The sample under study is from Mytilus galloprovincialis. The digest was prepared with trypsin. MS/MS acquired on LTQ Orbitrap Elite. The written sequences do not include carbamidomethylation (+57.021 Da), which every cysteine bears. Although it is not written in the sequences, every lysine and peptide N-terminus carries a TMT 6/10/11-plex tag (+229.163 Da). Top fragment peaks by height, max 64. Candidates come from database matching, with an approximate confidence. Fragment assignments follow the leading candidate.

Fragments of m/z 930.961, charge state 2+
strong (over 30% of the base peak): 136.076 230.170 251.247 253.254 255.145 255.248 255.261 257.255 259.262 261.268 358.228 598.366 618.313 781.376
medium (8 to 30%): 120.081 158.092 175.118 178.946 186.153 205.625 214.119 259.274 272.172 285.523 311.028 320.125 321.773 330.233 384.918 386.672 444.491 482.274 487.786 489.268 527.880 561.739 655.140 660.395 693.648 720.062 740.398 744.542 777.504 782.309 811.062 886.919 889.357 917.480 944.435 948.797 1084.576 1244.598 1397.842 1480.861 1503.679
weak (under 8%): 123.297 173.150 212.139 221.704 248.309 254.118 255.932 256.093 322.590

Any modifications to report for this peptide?
No, nothing to report.

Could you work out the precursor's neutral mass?
With 1.00728 as the proton mass, (m/z − 1.00728) × 2 = 1859.907 Da.

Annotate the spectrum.
230.17 → whole tag
598.37 → y5
781.38 → b4
358.23 → b1
136.08 → imm. Y
618.31 → b3
255.15 → y2-17
944.44 → b5
272.17 → y2
1503.68 → y12
120.08 → imm. F
175.12 → y1
330.23 → a1
917.48 → y8
320.13 → FGD internal
158.09 → y1-17
489.27 → b2
482.27 → y4-17

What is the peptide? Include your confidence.
QMEYYFGDVNLPR
ID confidence: confident, 99%

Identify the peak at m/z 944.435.
Peak at m/z 944.435, assigned b5: the first 5 residues (QMEYY), charge 1+.

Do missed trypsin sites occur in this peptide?
None were missed.

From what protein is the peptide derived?
Lupus La protein (MGAL_10B084019, A0A8B6G660), residues 60 to 72.